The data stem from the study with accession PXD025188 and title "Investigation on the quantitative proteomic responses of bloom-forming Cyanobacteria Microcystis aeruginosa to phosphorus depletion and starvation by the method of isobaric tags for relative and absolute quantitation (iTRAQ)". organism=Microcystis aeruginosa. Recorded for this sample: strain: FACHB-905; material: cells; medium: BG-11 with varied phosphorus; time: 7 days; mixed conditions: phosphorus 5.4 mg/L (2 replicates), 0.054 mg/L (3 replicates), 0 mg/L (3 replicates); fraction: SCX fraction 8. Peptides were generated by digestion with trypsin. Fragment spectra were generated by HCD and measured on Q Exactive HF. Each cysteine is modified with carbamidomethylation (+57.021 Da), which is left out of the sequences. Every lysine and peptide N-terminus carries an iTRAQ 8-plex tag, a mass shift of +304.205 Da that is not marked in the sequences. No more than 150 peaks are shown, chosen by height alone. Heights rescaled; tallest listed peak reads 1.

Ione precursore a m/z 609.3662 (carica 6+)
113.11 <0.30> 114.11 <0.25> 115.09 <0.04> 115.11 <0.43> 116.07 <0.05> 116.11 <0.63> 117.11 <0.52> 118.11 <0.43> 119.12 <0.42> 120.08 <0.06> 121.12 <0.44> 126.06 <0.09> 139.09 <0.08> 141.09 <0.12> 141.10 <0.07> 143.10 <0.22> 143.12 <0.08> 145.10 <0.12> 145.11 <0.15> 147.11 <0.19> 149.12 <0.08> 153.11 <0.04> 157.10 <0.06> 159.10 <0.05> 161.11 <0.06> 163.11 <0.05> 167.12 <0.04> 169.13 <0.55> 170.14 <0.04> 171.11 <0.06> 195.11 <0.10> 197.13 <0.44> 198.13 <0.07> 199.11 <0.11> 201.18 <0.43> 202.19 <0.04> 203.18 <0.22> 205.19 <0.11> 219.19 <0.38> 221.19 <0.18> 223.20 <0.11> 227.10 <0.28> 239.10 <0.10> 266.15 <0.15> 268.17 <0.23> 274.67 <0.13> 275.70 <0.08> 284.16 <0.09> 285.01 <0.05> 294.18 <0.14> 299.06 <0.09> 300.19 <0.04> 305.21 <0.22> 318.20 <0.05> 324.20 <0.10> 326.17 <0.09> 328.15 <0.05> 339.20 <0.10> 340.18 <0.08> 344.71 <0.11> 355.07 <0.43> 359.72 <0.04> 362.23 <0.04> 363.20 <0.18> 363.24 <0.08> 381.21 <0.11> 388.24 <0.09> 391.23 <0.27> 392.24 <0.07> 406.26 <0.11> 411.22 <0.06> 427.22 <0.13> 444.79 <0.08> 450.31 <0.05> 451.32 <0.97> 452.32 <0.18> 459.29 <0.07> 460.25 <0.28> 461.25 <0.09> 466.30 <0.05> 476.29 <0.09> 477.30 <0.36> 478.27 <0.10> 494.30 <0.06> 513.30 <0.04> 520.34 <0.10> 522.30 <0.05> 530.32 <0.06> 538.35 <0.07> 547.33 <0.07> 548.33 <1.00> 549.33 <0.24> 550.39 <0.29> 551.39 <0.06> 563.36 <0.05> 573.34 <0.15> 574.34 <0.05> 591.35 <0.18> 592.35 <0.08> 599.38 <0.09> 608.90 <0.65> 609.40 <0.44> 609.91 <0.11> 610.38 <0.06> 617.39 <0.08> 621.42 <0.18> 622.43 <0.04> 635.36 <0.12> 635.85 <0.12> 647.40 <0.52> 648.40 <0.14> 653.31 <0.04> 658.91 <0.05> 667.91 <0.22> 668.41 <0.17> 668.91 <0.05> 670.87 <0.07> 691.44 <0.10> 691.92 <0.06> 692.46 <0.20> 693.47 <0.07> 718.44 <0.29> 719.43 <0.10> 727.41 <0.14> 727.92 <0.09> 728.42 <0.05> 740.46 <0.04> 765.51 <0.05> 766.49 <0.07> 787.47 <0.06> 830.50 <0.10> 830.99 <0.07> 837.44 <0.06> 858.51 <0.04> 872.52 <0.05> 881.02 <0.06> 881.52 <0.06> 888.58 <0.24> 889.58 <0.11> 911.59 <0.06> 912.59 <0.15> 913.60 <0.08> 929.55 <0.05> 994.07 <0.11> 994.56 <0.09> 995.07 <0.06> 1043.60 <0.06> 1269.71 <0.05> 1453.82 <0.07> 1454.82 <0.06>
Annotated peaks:
| m/z | ion |
|---|---|
| 451.32 | y1 |
| 550.39 | y2 |
| 275.70 | y2++ |
| 621.42 | y3 |
| 692.46 | y4 |
| 888.58 | y6 |
| 444.79 | y6++ |
| 691.44 | y11++ |
| 406.26 | b1 |
| 477.30 | b2 |
| 459.29 | b2-H2O |
| 113.11 | reporter |
| 114.11 | reporter |
| 115.11 | reporter |
| 116.11 | reporter |
| 117.11 | reporter |
| 118.11 | reporter |
| 119.12 | reporter |
| 121.12 | reporter |
| 551.39 | y2 isotope |
| 622.43 | y3 isotope |
| 693.47 | y4 isotope |
| 889.58 | y6 isotope |
Interpretation: TATAAPSKPVETPEIAPPPVSIPVAAVK
Match confidence: 0.85
Other possibilities: none found
Modifications: only the fixed ones; Chemical formula: C146[13C]21H280N39[15N]3O47; Precursor error: +3.0 ppm; Matched intensity: 28%; From protein: Dihydrolipoamide acetyltransferase component of pyruvate dehydrogenase complex (MAE_59640, B0JJ78); Position in protein: 92-119; Precursor neutral mass: 3650.154 Da; Residues the ladder does not order: T3-P17, P18-I22, P23-V24